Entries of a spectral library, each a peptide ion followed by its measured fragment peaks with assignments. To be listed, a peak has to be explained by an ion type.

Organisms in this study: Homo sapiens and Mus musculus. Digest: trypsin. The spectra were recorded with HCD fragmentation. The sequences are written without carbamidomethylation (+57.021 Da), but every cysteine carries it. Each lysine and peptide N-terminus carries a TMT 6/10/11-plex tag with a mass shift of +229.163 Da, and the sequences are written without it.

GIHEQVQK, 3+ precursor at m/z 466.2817
peak_mz 110.071; intensity 575; ann imm(H)
peak_mz 230.170; intensity 1000; ann whole tag
peak_mz 244.158; intensity 56; ann y2-NH3 2+
peak_mz 269.171; intensity 449; ann b3 2+
peak_mz 287.191; intensity 147; ann b1
peak_mz 333.693; intensity 299; ann b4 2+
peak_mz 372.283; intensity 286; ann a2
peak_mz 376.277; intensity 636; ann y1
peak_mz 397.724; intensity 229; ann b5 2+
peak_mz 400.277; intensity 743; ann b2
peak_mz 487.311; intensity 229; ann y2-NH3
peak_mz 504.337; intensity 477; ann y2
peak_mz 509.343; intensity 155; ann a3
peak_mz 537.338; intensity 366; ann b3
peak_mz 603.407; intensity 234; ann y3
peak_mz 666.382; intensity 208; ann b4
peak_mz 714.442; intensity 106; ann y4-NH3
peak_mz 731.469; intensity 67; ann y4
Reliability: 0.99

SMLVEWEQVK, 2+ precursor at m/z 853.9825
peak_mz 159.091; intensity 76; ann imm(W)
peak_mz 230.170; intensity 1000; ann whole tag
peak_mz 289.207; intensity 119; ann a1
peak_mz 298.118; intensity 31; ann int EW-H2O
peak_mz 316.128; intensity 50; ann int EW
peak_mz 317.202; intensity 407; ann b1
peak_mz 376.275; intensity 816; ann y1
peak_mz 420.247; intensity 199; ann a2
peak_mz 430.232; intensity 51; ann b2-H2O
peak_mz 444.188; intensity 41; ann int WEQ
peak_mz 448.242; intensity 579; ann b2
peak_mz 475.343; intensity 365; ann y2
peak_mz 533.331; intensity 211; ann a3
peak_mz 561.326; intensity 882; ann b3
peak_mz 585.391; intensity 31; ann y3-H2O
peak_mz 586.374; intensity 85; ann y3-NH3
peak_mz 603.401; intensity 368; ann y3
peak_mz 632.399; intensity 86; ann a4
peak_mz 660.394; intensity 590; ann b4
peak_mz 714.431; intensity 48; ann y4-H2O
peak_mz 732.443; intensity 277; ann y4
peak_mz 761.437; intensity 115; ann a5
peak_mz 789.435; intensity 733; ann b5
peak_mz 844.976; intensity 119; ann precursor-H2O 2+
peak_mz 845.468; intensity 144; ann precursor-NH3 2+
peak_mz 918.523; intensity 394; ann y5
peak_mz 947.517; intensity 76; ann a6
peak_mz 975.514; intensity 218; ann b6
peak_mz 1029.552; intensity 66; ann y6-H2O
peak_mz 1047.563; intensity 339; ann y6
peak_mz 1076.554; intensity 43; ann a7
peak_mz 1104.555; intensity 315; ann b7
peak_mz 1146.631; intensity 210; ann y7
peak_mz 1204.617; intensity 64; ann a8
peak_mz 1232.612; intensity 228; ann b8
peak_mz 1259.714; intensity 116; ann y8
peak_mz 1331.681; intensity 130; ann b9
peak_mz 1390.756; intensity 110; ann y9
Reliability: 0.99